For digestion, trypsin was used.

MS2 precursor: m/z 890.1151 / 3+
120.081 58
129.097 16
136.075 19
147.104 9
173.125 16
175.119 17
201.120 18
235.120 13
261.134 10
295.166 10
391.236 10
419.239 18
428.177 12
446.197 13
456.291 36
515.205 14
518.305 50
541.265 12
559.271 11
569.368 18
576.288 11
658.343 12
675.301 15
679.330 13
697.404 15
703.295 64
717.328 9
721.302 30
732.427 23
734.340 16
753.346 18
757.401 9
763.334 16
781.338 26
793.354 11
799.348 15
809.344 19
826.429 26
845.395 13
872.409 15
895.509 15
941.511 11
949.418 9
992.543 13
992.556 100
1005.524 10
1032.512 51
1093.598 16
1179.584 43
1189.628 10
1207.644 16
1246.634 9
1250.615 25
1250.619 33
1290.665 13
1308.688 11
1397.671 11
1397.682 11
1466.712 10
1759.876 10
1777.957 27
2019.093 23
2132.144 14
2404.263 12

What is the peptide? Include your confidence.
TGTADIVVAGGAESMTNTPYYLPALR (confidence 0.99)

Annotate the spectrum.
y8 = 992.556, y4 = 456.291, y6 = 732.427, imm(Y) = 136.075, y5 = 569.368, y1 = 175.119, y9 = 1093.598, y10 = 1207.644, y7 = 895.509, y11-H2O = 1290.665, b5 = 446.197, b6-H2O = 541.265, b5-H2O = 428.177, b7 = 658.343, y11 = 1308.688, b6 = 559.271, y10-H2O = 1189.628, y24-H2O²⁺ = 1246.634, b8 = 757.401

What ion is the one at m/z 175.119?
m/z 175.119 represents y1, namely the last residue (R), charge 1+.

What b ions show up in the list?
b5, b6, b7 and b8.

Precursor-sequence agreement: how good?
The expected m/z is 890.1144, making the error +0.8 ppm.

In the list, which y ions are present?
y1, y4, y5, y6, y7, y8, y9, y10 and y11.